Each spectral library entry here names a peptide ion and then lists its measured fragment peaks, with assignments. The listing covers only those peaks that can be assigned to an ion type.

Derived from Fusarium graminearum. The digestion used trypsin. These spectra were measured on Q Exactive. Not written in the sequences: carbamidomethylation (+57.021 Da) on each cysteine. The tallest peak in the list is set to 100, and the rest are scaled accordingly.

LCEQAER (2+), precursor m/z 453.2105
86.097	100	imm. L/I
102.055	4	imm. E
112.088	2	imm. R-NH3
133.044	9	imm. C(cam)
175.120	18	y1
201.088	2	internal-AE
246.128	6	a2
262.086	5	internal-CE-CO
274.123	13	b2
290.082	5	internal-CE
304.163	6	y2
358.171	2	y3-NH3
375.200	15	y3
387.665	6	y6-H2O^2
388.159	2	y6-NH3^2
396.670	8	y6^2
418.140	4	internal-CEQ
485.250	2	y4-H2O
486.234	5	y4-NH3
489.178	2	internal-CEQA
503.259	23	y4
614.292	6	y5-H2O
615.279	3	y5-NH3
632.302	61	y5
792.334	25	y6
Chance of being right: 99%

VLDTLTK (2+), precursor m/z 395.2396
72.082	100	imm. V
74.061	3	imm. T
84.082	6	imm. K-NH3
86.097	58	imm. L/I
88.040	2	imm. D
129.103	12	y1-H2O
130.087	4	y1-NH3
147.113	8	y1
185.165	37	a2
187.144	3	internal-TL-CO
189.087	1	internal-DT-CO
197.129	1	internal-TL-H2O
199.072	1	internal-DT-H2O
201.124	2	internal-LD-CO
213.161	5	b2
215.139	3	internal-TL
217.083	3	internal-DT
229.119	1	internal-LD
230.151	3	y2-H2O
248.161	19	y2
312.156	8	internal-LDT-H2O
330.166	7	internal-LDT
361.246	4	y3
431.214	3	internal-DTLT
444.284	2	y4-H2O
462.294	7	y4
559.309	3	y5-H2O
577.321	16	y5
690.406	8	y6
Chance of being right: 99%

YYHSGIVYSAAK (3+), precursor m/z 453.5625
110.072	25	imm. H
129.103	24	y1-H2O
130.087	12	y1-NH3
131.082	4	internal-SA-CO
136.076	100	imm. Y
147.113	27	y1
159.077	7	internal-SA
188.613	2	y4^2
200.140	7	y2-H2O
201.125	2	y2-NH3
218.151	34	y2
223.109	4	internal-YS-CO
225.099	7	internal-HS
230.114	4	internal-SAA
233.092	9	internal-YS-H2O
235.145	8	internal-VY-CO
251.104	3	internal-YS
263.139	3	internal-VY
264.109	3	internal-HSG-H2O
270.145	4	y5^2
273.135	2	internal-YH-CO
282.120	6	internal-HSG
289.187	20	y3
299.142	5	a2
301.131	13	internal-YH
304.130	20	internal-YSA-H2O
322.141	8	internal-YSA
376.220	51	y4
388.163	3	internal-YHS
393.178	5	internal-YSAA
395.205	6	internal-HSGI
445.182	2	internal-YHSG
446.182	4	b3-H2O
464.194	13	b3
521.275	5	y5-H2O
539.284	53	y5
551.227	5	b4
580.254	3	a5
590.238	12	b5-H2O
608.248	23	b5
638.354	12	y6
693.338	18	a6
703.320	6	b6-H2O
721.333	28	b6
802.392	2	b7-H2O
820.399	5	b7
895.493	3	y9
Chance of being right: 98%

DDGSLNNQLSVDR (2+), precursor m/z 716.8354
145.062	8	internal-GS
175.119	53	y1
203.066	13	a2
231.062	39	b2
260.089	4	a3
270.073	9	b3-H2O
273.121	7	y2-NH3
288.083	22	b3
290.146	29	y2
347.122	12	a4
357.105	40	b4-H2O
375.116	30	b4
389.214	15	y3
470.188	5	b5-H2O
476.247	72	y4
589.332	40	y5
699.261	6	b7-NH3
699.385	6	y6-H2O
700.371	6	y6-NH3
814.413	9	y7-NH3
831.435	46	y7
928.450	26	y8-NH3
945.479	100	y8
1041.540	5	y9-NH3
1042.545	5	y9-NH3 isotope
1058.566	31	y9
1145.600	9	y10
1185.599	5	y11-NH3
1202.607	8	y11
Chance of being right: 99%

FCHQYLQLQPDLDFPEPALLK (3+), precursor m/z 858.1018
213.088	40	internal-PD
227.103	10	internal-PE
242.151	26	internal-LQ
282.181	22	internal-PAL
326.172	17	internal-PDL
373.284	9	y3
395.194	18	internal-PEPA
441.198	46	internal-PDLD
445.167	16	b3
480.711	10	b7-NH3^2
508.277	11	internal-PEPAL
541.373	66	y5
573.226	31	b4
588.268	18	internal-PDLDF
621.365	11	internal-PEPALL
670.419	10	y6
677.869	18	y12^2
736.285	36	b5
767.466	100	y7
849.371	48	b6
914.542	62	y8
977.435	65	b7
1029.568	33	y9
1090.510	20	b8
1091.527	18	b18-H2O^2
1142.647	19	y10
1218.572	31	b9
1257.663	10	y11
1354.738	91	y12
Chance of being right: 99%